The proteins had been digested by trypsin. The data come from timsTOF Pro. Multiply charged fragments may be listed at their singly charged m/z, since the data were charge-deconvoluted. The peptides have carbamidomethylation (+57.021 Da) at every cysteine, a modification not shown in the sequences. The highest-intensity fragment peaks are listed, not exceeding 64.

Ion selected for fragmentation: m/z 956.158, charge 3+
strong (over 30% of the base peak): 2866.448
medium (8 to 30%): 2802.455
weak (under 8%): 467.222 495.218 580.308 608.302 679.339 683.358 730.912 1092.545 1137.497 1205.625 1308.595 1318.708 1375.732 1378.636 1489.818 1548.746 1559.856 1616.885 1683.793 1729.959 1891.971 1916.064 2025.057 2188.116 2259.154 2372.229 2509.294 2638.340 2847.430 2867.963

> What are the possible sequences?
{"LDEHIAYLHLLGIAGISDHDLM(ox)FTR": 0.99}

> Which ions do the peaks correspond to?
467.222 a4, 495.218 b4, 580.308 a5, 608.302 b5, 679.339 b6, 683.358 y5, 1092.545 b9, 1137.497 y9, 1205.625 b10, 1318.708 b11, 1375.732 b12, 1378.636 y12, 1548.746 y14, 1559.856 b14, 1616.885 b15, 1729.959 b16, 2025.057 y18, 2188.116 y19, 2259.154 y20, 2372.229 y21, 2509.294 y22, 2638.340 y23, 2866.448 p